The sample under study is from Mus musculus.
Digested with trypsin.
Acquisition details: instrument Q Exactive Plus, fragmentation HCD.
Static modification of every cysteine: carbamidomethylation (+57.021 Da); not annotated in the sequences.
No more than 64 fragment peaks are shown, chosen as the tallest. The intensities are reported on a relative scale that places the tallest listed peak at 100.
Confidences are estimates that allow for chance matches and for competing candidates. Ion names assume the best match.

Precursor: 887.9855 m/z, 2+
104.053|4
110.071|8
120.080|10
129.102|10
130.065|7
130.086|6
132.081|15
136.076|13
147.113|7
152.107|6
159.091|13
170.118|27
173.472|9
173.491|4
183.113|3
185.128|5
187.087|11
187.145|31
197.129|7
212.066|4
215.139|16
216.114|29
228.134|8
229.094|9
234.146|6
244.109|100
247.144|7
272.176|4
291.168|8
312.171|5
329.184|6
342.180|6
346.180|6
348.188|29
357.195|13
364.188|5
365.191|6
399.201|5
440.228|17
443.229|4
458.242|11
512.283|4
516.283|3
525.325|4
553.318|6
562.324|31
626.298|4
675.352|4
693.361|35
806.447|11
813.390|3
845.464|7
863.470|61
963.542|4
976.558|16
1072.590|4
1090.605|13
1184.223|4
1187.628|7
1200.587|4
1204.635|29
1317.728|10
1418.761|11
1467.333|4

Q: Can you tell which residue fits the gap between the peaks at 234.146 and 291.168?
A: The spacing of 57.022 matches glycine (G), whose residue mass is 57.021.

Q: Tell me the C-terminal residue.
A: The residue is lysine (K).

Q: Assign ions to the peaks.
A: b2 (244.11), y8 (863.47), y6 (693.36), int. LT-CO (187.15), y5 (562.32), y4 (348.19), a2 (216.11), y11 (1204.64), b4-H2O (440.23), y9 (976.56), int. LT (215.14), Imm-W (159.09), y10 (1090.61), b3 (357.20), y13 (1418.76), b4 (458.24), y7 (806.45), y12 (1317.73), y1-H2O (129.10), int. NN (229.09), int. IN (228.13), y3 (291.17), y8-H2O (845.46), y1 (147.11), int. LT-H2O (197.13), y11-NH3 (1187.63), int. MK(hib) (346.18), int. INN (342.18), y1-NH3 (130.09), y2 (234.15), int. TIN (329.18), b5-H2O (553.32), int. NNIG (399.20), y6-H2O (675.35), Imm-M (104.05), int. TINN (443.23), y10-H2O (1072.59), int. GIMK(hib) (516.28)

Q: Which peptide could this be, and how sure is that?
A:
1. GWLTINNIGIMK(hib)GGSK (90%)

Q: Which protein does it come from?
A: Dynamin-1 (Dnm1, P39053), residues 524 to 539.

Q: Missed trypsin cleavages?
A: No site was missed.